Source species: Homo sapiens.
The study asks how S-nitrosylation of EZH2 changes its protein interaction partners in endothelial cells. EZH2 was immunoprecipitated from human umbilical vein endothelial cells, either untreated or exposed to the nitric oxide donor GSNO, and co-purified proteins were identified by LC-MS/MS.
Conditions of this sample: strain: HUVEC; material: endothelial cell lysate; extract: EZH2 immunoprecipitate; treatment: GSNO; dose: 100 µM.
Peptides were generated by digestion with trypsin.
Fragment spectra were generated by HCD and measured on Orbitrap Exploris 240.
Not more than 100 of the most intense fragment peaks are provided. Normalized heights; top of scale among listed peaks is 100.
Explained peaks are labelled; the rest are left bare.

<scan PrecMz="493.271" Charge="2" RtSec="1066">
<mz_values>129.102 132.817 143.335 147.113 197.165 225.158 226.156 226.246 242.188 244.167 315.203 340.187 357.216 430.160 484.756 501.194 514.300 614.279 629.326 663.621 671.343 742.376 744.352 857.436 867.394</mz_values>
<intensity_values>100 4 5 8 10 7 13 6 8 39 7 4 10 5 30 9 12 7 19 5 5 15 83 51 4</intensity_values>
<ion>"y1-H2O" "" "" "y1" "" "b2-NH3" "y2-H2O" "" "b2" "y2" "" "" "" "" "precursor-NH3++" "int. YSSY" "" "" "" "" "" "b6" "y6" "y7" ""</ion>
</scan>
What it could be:
  KIYSSYPK [firm]
PTMs: none
Calculated mass: 984.5280 Da
Matched intensity: 78%
Backbone bonds with an ion: 4 of 7
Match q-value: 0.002
Protein: Matrix-remodeling-associated protein 5 (MXRA5, Q9NR99)
Organism: Homo sapiens
Order not shown by the fragments: Y3-Y6